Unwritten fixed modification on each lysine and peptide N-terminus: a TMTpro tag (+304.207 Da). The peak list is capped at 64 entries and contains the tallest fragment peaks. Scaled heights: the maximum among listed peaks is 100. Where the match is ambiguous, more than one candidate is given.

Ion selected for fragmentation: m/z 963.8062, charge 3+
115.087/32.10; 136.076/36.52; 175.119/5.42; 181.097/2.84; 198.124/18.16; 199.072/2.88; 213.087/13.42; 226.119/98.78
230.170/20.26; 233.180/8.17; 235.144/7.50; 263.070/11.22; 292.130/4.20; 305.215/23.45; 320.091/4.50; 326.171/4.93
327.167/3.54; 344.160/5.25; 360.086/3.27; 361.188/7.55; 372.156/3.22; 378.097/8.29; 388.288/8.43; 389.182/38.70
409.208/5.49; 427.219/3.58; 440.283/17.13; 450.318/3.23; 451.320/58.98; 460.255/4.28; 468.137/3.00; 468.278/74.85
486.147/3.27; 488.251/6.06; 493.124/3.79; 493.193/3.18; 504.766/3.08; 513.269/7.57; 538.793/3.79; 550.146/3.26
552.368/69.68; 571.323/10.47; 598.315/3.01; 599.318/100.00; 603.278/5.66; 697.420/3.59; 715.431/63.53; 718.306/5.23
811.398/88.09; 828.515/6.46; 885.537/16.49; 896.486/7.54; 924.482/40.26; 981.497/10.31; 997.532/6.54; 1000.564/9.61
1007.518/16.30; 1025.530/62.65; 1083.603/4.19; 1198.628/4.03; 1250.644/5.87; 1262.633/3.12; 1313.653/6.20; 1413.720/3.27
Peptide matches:
1. YMPDLTPQYVDDM[Oxidation]DGLYTK	99%
Mods: oxidation on M13
Elemental formula: C117[13C]14H199N23[15N]4O41S2
Calculated mass: 2888.4109 Da
Species: Homo sapiens
Peak identities:
115.087/32.10 ?; 136.076/36.52 imm Y; 175.119/5.42 ?; 181.097/2.84 ?; 198.124/18.16 int. PQ-28; 199.072/2.88 ?; 213.087/13.42 int. PD; 226.119/98.78 int. PQ
230.170/20.26 ?; 233.180/8.17 ?; 235.144/7.50 ?; 263.070/11.22 int. DM[Oxidation]; 292.130/4.20 int. QY; 305.215/23.45 intact tag; 320.091/4.50 int. M[Oxidation]DG; 326.171/4.93 int. PDL
327.167/3.54 int. TPQ; 344.160/5.25 ?; 360.086/3.27 ?; 361.188/7.55 ?; 372.156/3.22 ?; 378.097/8.29 int. DDM[Oxidation]; 388.288/8.43 ?; 389.182/38.70 int. PQY
409.208/5.49 ?; 427.219/3.58 int. PDLT; 440.283/17.13 a1; 450.318/3.23 ?; 451.320/58.98 y1; 460.255/4.28 ?; 468.137/3.00 ?; 468.278/74.85 b1
486.147/3.27 ?; 488.251/6.06 int. PQYV; 493.124/3.79 int. DDM[Oxidation]D; 493.193/3.18 int. YVDD; 504.766/3.08 ?; 513.269/7.57 ?; 538.793/3.79 ?; 550.146/3.26 ?
552.368/69.68 y2; 571.323/10.47 a2; 598.315/3.01 ?; 599.318/100.00 b2; 603.278/5.66 int. PQYVD; 697.420/3.59 y3-18; 715.431/63.53 y3; 718.306/5.23 int. PQYVDD
811.398/88.09 b4; 828.515/6.46 y4; 885.537/16.49 y5; 896.486/7.54 a5; 924.482/40.26 b5; 981.497/10.31 ?; 997.532/6.54 a6; 1000.564/9.61 y6
1007.518/16.30 b6-18; 1025.530/62.65 b6; 1083.603/4.19 y7-64; 1198.628/4.03 y8-64; 1250.644/5.87 b8; 1262.633/3.12 y8; 1313.653/6.20 y9-64; 1413.720/3.27 ?

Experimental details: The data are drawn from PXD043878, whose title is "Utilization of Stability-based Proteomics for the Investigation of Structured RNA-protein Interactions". Sampled organism(s): Homo sapiens. The sample: strain: LNCaP; material: nuclear lysate. The sample was digested using trypsin. Instrument = Orbitrap Exploris 480; fragmentation = HCD.